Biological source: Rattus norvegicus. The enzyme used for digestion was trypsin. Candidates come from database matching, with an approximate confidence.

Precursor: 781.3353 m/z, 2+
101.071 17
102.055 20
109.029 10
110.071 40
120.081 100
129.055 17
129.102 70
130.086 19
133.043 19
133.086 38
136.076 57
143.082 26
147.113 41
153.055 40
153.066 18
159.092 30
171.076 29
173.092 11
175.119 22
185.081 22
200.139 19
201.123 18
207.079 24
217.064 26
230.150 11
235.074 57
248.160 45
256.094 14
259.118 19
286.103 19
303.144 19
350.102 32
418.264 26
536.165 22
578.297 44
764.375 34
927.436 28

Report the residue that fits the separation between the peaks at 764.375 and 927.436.
The observed gap, 163.061, agrees with the residue mass of tyrosine (Y), 163.063.

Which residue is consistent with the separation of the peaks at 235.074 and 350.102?
Difference 115.028, in line with aspartate (D) (residue mass 115.027).

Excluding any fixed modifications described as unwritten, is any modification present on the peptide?
Yes, as follows: oxidation on M1 and carbamidomethylation on C9.

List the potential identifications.
M[+15.9949]SDADVYWC[+57.0215]GITK (prob. 99%)

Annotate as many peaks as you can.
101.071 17 unknown
102.055 20 unknown
109.029 10 unknown
110.071 40 unknown
120.081 100 unknown
129.055 17 unknown
129.102 70 y1-H2O
130.086 19 y1-NH3
133.043 19 immonium C(cam)
133.086 38 unknown
136.076 57 immonium Y
143.082 26 unknown
147.113 41 y1
153.055 40 unknown
153.066 18 unknown
159.092 30 immonium W
171.076 29 b2-CH4SO
173.092 11 unknown
175.119 22 unknown
185.081 22 unknown
200.139 19 unknown
201.123 18 unknown
207.079 24 a2
217.064 26 b2-H2O
230.150 11 y2-H2O
235.074 57 b2
248.160 45 y2
256.094 14 unknown
259.118 19 unknown
286.103 19 b3-CH4SO
303.144 19 unknown
350.102 32 b3
418.264 26 y4
536.165 22 b5
578.297 44 y5
764.375 34 y6
927.436 28 y7

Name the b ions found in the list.
b2, b3 and b5.

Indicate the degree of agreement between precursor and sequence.
The computed m/z is 781.3367; the error is therefore -1.8 ppm.

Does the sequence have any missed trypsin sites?
Count: 0.

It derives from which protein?
Cd300 molecule-like family member E (Cd300le, F1M9Z5), residues 100 to 112.